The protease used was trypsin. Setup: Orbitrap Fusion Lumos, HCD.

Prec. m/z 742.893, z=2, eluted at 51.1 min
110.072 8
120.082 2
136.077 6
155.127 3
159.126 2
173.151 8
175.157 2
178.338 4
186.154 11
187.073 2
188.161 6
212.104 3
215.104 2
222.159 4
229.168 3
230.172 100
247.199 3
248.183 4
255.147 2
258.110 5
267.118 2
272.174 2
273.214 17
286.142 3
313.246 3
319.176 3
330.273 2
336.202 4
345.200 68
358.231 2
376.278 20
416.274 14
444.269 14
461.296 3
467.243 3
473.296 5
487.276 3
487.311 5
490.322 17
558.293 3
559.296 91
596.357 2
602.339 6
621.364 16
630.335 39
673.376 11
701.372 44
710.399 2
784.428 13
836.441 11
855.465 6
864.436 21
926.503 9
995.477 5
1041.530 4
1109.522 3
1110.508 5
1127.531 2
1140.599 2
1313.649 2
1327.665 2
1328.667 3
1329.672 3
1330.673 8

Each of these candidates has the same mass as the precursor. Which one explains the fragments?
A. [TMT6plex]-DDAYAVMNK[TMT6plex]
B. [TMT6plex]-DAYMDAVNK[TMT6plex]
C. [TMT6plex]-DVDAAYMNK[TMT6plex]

Candidate C. How many b and y ions match? 8 for A, 6 for B and 16 for C.

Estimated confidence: confident
Peak labels: 136.077 immonium Y, 187.073 int(DA), 215.104 int(VD), 230.172 intact tag, 258.110 int(DAA), 286.142 int(VDA), 345.200 b1, 376.278 y1, 416.274 a2, 444.269 b2, 473.296 y2-17, 490.322 y2, 559.296 b3, 602.339 a4, 621.364 y3, 630.335 b4, 673.376 a5, 701.372 b5, 784.428 y4, 836.441 a6, 855.465 y5, 864.436 b6, 926.503 y6, 995.477 b7, 1041.530 y7, 1109.522 b8, 1140.599 y8